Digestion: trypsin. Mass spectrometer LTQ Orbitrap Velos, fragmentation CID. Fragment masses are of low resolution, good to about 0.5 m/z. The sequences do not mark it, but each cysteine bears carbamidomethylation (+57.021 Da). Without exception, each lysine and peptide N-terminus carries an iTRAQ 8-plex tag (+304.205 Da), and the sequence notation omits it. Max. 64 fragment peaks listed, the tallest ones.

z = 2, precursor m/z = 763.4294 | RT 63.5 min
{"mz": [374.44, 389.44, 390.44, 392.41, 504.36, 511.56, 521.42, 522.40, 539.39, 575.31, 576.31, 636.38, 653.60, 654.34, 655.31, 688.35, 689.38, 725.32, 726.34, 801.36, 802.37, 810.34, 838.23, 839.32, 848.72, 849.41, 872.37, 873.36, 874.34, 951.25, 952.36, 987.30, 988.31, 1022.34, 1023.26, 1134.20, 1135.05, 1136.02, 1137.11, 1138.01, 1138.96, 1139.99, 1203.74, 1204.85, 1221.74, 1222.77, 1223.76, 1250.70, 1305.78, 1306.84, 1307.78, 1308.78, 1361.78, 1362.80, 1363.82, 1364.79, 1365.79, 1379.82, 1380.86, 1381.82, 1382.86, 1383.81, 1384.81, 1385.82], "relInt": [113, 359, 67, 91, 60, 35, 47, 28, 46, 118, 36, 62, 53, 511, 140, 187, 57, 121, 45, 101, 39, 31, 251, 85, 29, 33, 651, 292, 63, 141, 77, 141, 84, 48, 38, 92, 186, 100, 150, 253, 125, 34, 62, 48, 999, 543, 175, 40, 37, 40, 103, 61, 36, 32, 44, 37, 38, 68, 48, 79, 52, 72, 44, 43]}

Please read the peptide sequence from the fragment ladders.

Precursor (2+) at m/z 763.4294: neutral mass 1524.844 Da.

y series (read from the C-terminus; start 19.018, water plus a proton):
y(n) 389.44: +370.42 = unidentified residues
y(n) 504.36: +114.92 = D
y(n) 575.31: +70.95 = A
y(n) 688.35: +113.04 = L/I
y(n) 801.36: +113.01 = L/I
y(n) 872.37: +71.01 = A
y(n) 987.30: +114.93 = D
From the last y ion up to MH+: 538.55 = a gap that may be A + Y, or F + S, or H + P, or M(+15.99) + S, after taking off the terminal +304.21 (this step gives no order)

b ions in order from the N-terminus, measured from a proton (1.007):
b2 539.39: +538.38 = a gap that may be A + Y, or F + S, or H + P, or M(+15.99) + S, after taking off the terminal +304.21 (this step gives no order)
b3 654.34: +114.95 = D
b4 725.32: +70.98 = A
b5 838.23: +112.91 = L/I
b6 951.25: +113.02 = L/I
b7 1022.34: +71.09 = A
b9 1250.70: +228.36 = a gap that may be D + L/I, or E + V, or M + P, or N + N (this step gives no order)
From: last b ion; to: whole peptide (MH+ - H2O); difference: 257.14 = a gap that may be A + W, or C(+57.02) + P, or E + Q, or R + T (this step gives no order)

Across the two ladders, b 1250.70 to the complement of y 389.44: 113.28 = L/I

These steps get as far as [538.38]DALLADL[257.14], leaving the gaps open. L stands for leucine or isoleucine, which have the same mass.

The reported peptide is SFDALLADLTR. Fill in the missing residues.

- (itraq8)-SF: calculated 538.306, observed 538.38
- TR: calculated 257.149, observed 257.14
Its calculated mass is 1524.845 Da, and the precursor gives 1524.844.

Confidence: 99%
Annotated peaks: y3 = 389.44 | y4 = 504.36 | y5 = 575.31 | y6 = 688.35 | y7 = 801.36 | y8 = 872.37 | y9 = 987.30 | b2 = 539.39 | b3 = 654.34 | b4 = 725.32 | b5 = 838.23 | b6 = 951.25 | b7 = 1022.34 | b9 = 1250.70 | b2-H2O = 521.42 | b3-H2O = 636.38 | b1 or y7-H2O^2 = 392.41 | y3 isotope = 390.44 | y5 isotope = 576.31 | b3 isotope = 655.31 | y6 isotope = 689.38 | b4 isotope = 726.34 | y7 isotope = 802.37 | b5 isotope = 839.32 | y8 isotope = 873.36 | b6 isotope = 952.36 | y9 isotope = 988.31 | b7 isotope = 1023.26